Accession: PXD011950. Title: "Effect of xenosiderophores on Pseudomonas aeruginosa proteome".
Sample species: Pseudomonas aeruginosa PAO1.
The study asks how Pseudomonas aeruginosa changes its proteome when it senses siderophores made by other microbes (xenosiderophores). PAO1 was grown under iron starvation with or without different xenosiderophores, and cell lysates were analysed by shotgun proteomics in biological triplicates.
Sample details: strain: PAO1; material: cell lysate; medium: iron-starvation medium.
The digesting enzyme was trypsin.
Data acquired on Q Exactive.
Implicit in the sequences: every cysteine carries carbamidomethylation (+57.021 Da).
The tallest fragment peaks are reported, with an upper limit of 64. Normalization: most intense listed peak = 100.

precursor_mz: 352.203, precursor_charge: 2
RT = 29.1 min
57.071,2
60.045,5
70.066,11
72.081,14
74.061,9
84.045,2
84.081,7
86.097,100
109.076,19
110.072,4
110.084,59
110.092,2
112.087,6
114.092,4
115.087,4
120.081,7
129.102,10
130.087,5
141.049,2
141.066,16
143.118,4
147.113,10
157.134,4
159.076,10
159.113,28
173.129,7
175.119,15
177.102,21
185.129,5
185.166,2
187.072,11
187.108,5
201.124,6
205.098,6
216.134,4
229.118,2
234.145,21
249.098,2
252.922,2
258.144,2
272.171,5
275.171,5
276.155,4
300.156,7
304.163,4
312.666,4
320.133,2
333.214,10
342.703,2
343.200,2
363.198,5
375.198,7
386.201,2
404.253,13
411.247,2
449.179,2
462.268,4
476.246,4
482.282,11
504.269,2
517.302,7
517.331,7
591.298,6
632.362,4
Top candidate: ADLAVSK (very strong, 99%)
Chemical formula: C30H54N8O11
From protein: Beta-ketodecanoyl-[acyl-carrier-protein] synthase (PA3286, Q9HYV7)
Position in protein: 190-196
Protein's organism: Pseudomonas aeruginosa
Fragment assignments:
86.10: imm L/I
234.15: y2
72.08: imm V
404.25: y4
187.07: b2
129.10: y1-H2O
147.11: y1
333.21: y3
159.08: a2
300.16: b3
84.08: imm K-NH3
517.33: y5
60.05: imm S
130.09: y1-NH3
632.36: y6
216.13: y2-H2O
258.14: internal AVS
343.20: p-H2O^2+